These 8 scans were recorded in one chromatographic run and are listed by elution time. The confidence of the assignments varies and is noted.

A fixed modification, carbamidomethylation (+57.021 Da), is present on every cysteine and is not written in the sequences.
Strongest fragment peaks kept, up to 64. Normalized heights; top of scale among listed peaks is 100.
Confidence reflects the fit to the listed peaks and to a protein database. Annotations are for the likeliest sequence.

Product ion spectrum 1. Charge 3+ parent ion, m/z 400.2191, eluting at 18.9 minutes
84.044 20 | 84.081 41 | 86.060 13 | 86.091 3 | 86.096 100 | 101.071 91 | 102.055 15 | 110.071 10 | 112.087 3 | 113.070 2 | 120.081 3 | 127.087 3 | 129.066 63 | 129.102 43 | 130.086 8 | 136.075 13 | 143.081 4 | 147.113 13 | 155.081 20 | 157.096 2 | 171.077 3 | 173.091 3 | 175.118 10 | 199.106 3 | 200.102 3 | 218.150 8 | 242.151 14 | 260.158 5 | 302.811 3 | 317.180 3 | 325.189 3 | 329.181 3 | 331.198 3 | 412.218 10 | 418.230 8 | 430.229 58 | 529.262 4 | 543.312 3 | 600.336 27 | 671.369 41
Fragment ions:
- y1 +K, 147.113
- y2 +A, 218.150
- y1-H2O, 129.102
- y1-NH3, 130.086
- a1, 101.071
- int EKA, 329.181
- int GPEK, 412.218
- E-H2O immonium, 84.044
- K-NH3 immonium, 84.081
- L/I immonium, 86.096
- E immonium, 102.055
Candidates:
1. QQLEAGPEKAK (tentative)
2. TAERAARGGPGR (speculative)
The evidence is split between these peptides.
Neutral mass: 1197.635 Da

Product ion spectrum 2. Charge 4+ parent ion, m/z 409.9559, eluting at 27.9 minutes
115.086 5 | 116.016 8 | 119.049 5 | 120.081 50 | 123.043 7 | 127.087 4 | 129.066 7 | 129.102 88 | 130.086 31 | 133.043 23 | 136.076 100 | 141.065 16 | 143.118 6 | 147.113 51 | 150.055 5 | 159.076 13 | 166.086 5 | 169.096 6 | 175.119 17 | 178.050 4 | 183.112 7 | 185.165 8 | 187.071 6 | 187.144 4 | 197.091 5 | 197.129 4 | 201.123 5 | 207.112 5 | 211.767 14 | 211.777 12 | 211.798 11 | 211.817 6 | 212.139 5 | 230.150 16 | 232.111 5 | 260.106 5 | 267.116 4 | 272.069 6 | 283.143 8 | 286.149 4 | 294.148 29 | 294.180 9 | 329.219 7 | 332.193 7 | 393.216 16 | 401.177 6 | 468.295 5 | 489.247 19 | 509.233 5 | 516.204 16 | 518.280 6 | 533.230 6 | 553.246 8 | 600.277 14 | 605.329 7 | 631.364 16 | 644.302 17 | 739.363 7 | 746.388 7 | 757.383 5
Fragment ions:
- y1 +K, 147.113
- y2 +M[Oxidation], 294.148
- y3 +V, 393.216
- y4 +C, 553.246
- b2 +RE, 286.149
- b3 +D, 401.177
- b4 +D, 516.204
- b5 +K, 644.302
- b6 +L, 757.383
- y1-H2O, 129.102
- y1-NH3, 130.086
- y2-CH4SO, 230.150
- y3-CH4SO, 329.219
- y4-CH4SO, 489.247
- C(cam) immonium, 133.043
Candidates:
1. REDDKLVVECVM[Oxidation]K (firm)
Share of listed intensity explained: 42% | Bonds covered: 9 of 12 | From protein: Fatty acid-binding protein, adipocyte (FABP4, P15090) | Taxon: Homo sapiens | Neutral mass: 1635.794 Da | Order not shown by the fragments: R1-E2, V7-E9

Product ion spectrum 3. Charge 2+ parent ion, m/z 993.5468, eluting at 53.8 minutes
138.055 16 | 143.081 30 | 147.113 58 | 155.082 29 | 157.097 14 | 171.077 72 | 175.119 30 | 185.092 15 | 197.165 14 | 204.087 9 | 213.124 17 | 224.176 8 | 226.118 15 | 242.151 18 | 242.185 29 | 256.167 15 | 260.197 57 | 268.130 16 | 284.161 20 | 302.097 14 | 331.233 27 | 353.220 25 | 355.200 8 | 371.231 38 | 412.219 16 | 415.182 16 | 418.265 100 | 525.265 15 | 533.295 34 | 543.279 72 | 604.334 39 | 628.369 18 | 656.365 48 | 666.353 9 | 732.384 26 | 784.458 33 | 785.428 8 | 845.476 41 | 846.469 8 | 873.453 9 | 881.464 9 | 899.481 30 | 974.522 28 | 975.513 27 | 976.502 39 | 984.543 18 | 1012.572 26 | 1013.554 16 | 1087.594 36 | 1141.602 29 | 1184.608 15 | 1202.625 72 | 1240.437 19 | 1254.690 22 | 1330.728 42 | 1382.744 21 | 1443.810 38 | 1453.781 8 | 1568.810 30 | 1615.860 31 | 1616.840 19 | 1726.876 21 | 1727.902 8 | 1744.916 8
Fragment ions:
- y1 +K, 147.113
- y2 +I, 260.197
- y3 +A, 331.233
- y4 +S, 418.265
- y5 +D, 533.295
- y6 +A, 604.334
- y7 +Q, 732.384
- y8 +L, 845.476
- y9 +E, 974.522
- y10 +L, 1087.594
- y11 +D, 1202.625
- y12 +K, 1330.728
- y13 +L, 1443.810
- y15 +GD, 1615.860
- y16 +E, 1744.916
- b2 +KL, 242.185
- b3 +E, 371.231
- b5 +GD, 543.279
- b6 +L, 656.365
- b7 +K, 784.458
- b8 +D, 899.481
- b9 +L, 1012.572
- b10 +E, 1141.602
- b11 +L, 1254.690
- b12 +Q, 1382.744
- b13 +A, 1453.781
- b14 +D, 1568.810
- b16 +SA, 1726.876
- y11-H2O, 1184.608
- y16-NH3, 1727.902
- b2-H2O, 224.176
- b3-H2O, 353.220
- b5-H2O, 525.265
- b8-H2O, 881.464
- a6, 628.369
- p-H2O++, 984.543
- int LQ, 242.151
- int EGD, 302.097
- int LEGD, 415.182
Candidates:
1. KLEGDLKDLELQADSAIK (good)
Share of listed intensity explained: 71% | Bonds covered: 15 of 17 | From protein: Myosin-11 (MYH11, P35749) | Taxon: Homo sapiens | Neutral mass: 1985.079 Da | Order not shown by the fragments: K1-L2, G4-D5

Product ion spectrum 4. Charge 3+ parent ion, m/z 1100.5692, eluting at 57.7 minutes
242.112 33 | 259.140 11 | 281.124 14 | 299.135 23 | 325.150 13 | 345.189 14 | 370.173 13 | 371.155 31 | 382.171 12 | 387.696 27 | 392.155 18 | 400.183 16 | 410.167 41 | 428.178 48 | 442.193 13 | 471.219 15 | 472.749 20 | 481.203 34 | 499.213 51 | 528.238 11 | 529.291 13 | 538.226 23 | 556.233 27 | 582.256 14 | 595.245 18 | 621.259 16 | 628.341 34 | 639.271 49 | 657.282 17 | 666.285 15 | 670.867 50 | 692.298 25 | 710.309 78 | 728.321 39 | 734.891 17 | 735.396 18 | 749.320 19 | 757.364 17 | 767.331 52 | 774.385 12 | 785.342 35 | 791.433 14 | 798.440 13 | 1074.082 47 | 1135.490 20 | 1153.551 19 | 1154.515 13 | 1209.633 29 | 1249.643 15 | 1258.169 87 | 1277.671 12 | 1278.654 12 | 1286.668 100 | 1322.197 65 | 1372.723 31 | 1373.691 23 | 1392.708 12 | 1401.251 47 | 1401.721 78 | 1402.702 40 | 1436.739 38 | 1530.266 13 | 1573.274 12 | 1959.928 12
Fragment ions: none made
Candidates: unknown
Neutral mass: 3298.686 Da

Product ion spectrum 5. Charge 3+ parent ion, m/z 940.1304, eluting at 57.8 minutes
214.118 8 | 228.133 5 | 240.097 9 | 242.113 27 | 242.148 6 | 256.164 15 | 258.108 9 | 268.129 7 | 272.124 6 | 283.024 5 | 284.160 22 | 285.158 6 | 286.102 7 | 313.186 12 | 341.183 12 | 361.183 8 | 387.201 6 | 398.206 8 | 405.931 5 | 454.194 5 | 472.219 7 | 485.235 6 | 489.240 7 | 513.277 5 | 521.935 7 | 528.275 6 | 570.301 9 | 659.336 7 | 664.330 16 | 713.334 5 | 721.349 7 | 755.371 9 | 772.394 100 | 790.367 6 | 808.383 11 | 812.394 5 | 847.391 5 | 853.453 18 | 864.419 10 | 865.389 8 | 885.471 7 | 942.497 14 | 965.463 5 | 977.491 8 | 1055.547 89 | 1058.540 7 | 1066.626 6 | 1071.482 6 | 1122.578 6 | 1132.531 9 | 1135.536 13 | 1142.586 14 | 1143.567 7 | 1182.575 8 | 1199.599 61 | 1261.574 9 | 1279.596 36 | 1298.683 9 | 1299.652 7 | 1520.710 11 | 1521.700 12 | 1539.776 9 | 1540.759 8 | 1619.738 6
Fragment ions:
- y5++, 268.129
- y9, 977.491
- y9++, 489.240
- y20++, 1143.567
- b2 +EQ, 258.108
- b10, 1299.652
- b19++, 1142.586
- y15-H2O++, 808.383
- b2-H2O, 240.097
Candidates:
1. EQKFYTFLKNSCPPTSELLGTSDR (tentative)
Neutral mass: 2817.369 Da

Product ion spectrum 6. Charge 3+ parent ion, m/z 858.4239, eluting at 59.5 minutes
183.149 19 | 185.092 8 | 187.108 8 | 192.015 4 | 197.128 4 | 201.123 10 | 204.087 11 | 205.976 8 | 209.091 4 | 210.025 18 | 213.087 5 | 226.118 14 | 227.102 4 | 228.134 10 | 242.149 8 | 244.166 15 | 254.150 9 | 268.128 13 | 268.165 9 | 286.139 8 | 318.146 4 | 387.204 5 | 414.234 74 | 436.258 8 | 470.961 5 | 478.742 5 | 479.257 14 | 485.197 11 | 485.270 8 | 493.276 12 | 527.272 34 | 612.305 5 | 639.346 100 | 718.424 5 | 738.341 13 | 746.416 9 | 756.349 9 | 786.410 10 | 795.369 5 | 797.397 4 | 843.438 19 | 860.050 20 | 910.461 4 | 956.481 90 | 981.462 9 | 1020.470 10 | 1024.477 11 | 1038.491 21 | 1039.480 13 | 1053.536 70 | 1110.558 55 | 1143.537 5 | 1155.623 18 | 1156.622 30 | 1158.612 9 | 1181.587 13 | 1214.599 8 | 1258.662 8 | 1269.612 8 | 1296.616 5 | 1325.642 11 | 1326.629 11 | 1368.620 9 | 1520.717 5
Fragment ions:
- y2 +PK, 244.166
- y8, 956.481
- y8++, 478.742
- y9 +P, 1053.536
- y9++, 527.272
- y10 +G, 1110.558
- y12 +GE, 1296.616
- b15, 1520.717
- b5-H2O++, 286.139
- int PGA, 226.118
Candidates:
1. MKMPTFSTPGAKGEGPDVHM[Oxidation]TLPK (tentative)
Neutral mass: 2572.250 Da

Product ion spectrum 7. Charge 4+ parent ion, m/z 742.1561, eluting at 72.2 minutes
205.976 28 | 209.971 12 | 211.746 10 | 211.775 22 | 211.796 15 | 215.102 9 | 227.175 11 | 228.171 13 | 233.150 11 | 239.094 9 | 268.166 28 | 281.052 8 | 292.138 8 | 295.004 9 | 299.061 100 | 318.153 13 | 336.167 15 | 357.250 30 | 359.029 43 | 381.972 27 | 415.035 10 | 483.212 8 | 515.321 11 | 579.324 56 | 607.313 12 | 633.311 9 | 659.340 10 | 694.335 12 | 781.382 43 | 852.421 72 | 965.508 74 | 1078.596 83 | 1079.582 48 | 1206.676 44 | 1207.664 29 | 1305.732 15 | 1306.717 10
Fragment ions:
- y5, 579.324
- y7 +SD, 781.382
- y8 +A, 852.421
- y9 +L, 965.508
- y10 +L, 1078.596
- y11 +K, 1206.676
- y12 +V, 1305.732
- b3-H2O, 268.166
- int LL, 227.175
- int VK, 228.171
- int PTH-H2O, 318.153
- int PTH, 336.167
Candidates:
1. VSVPTHPEAVGDASLTVVKLLASDAGLYR (good)
Share of listed intensity explained: 48% | Bonds covered: 7 of 28 | From protein: Versican core protein (VCAN, P13611) | Taxon: Homo sapiens | Neutral mass: 2964.595 Da | Order not shown by the fragments: V1-V17, S23-D24, A25-R29

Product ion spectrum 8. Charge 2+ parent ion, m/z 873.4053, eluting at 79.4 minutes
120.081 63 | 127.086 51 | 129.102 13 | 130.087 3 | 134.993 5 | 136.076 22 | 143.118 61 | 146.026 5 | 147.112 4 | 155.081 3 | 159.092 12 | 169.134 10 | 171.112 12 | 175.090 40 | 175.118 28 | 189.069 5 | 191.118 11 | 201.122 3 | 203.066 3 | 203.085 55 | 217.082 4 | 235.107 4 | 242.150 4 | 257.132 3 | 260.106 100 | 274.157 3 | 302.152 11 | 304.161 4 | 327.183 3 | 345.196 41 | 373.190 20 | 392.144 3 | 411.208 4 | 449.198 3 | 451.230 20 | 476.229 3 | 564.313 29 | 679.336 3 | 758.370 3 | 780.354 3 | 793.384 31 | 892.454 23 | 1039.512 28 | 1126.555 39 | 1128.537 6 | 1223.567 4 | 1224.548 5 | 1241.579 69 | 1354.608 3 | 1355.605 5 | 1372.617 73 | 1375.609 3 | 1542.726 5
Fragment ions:
- y1 +R, 175.118
- y2 +E, 304.161
- y3 +F, 451.230
- y4 +I, 564.313
- y5 +D, 679.336
- y7 +RG, 892.454
- y10 +MSM, 1241.579
- y10-H2O, 1223.567
- y10-NH3, 1224.548
- a2, 235.107
- F immonium, 120.081
Candidates:
1. FDIEMSMRGDIFER (firm)
Share of listed intensity explained: 26% | Bonds covered: 7 of 13 | From protein: Neurolysin, mitochondrial (NLN, Q9BYT8) | Taxon: Homo sapiens | Neutral mass: 1744.796 Da | Order not shown by the fragments: F1-E4, M5-M7, R8-G9

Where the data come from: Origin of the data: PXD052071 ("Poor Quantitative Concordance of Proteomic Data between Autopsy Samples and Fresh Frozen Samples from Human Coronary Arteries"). The sample under study is from Homo sapiens. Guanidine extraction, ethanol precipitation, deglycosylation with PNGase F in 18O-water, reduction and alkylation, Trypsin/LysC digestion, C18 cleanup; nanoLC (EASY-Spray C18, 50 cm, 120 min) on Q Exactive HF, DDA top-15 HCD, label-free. Recorded for this sample: material: left anterior descending coronary artery, proximal segment. Protein digestion was performed with trypsin. Fragment spectra were generated by HCD and measured on Q Exactive HF.